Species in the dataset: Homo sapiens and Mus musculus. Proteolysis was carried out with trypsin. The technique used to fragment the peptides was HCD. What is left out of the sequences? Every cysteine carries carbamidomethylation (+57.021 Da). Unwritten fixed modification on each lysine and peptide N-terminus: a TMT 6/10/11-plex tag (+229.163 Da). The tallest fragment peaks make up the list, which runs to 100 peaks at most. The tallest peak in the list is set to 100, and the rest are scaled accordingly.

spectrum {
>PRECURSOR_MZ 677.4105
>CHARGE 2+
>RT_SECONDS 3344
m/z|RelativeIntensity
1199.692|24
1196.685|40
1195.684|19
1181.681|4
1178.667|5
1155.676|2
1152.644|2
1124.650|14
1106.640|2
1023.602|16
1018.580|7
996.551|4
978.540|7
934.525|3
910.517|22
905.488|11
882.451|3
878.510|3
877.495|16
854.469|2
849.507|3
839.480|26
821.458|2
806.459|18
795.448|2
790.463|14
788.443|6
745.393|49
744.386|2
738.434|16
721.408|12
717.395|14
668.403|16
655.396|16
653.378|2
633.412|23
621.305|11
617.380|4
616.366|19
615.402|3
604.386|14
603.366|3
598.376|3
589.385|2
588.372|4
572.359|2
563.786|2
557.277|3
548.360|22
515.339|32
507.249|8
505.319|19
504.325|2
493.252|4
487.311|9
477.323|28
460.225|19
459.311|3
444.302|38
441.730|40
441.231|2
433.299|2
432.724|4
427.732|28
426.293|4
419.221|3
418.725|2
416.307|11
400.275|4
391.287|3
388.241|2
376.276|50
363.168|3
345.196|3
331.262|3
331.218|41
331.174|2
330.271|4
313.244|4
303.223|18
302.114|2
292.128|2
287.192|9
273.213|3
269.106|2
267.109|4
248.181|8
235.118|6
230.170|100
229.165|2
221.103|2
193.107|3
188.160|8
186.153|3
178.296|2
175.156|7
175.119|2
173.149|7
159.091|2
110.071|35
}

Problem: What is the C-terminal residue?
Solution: Residue: lysine (K).

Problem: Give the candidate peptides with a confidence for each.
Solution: TLATW(kyn)ATK
Est. probability: 90%
Could also be: n/a

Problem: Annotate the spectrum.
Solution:
- imm W, 159.091
- cleaved tag, 230.170
- a1, 303.223
- b1, 331.218
- int ATW(kyn), 363.168
- y1, 376.276
- a2, 416.307
- b2-H2O, 426.293
- b2, 444.302
- y2-H2O, 459.311
- y2, 477.323
- b3, 515.339
- y3, 548.360
- b4-H2O, 598.376
- precursor-H2O++, 668.403
- y4-NH3, 721.408
- y4, 738.434
- b5-H2O, 788.443
- b5, 806.459
- y5, 839.480
- a6, 849.507
- b6, 877.495
- y6, 910.517
- b7, 978.540
- y7, 1023.602

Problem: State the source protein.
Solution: Importin subunit beta-1 (KPNB1, Q14974, Homo sapiens), residues 860 to 867; number of other genes with the same peptide: 1.

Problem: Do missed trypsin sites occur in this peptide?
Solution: The peptide contains none.

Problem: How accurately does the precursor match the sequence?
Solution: Calc. m/z 677.4107, error -0.4 ppm.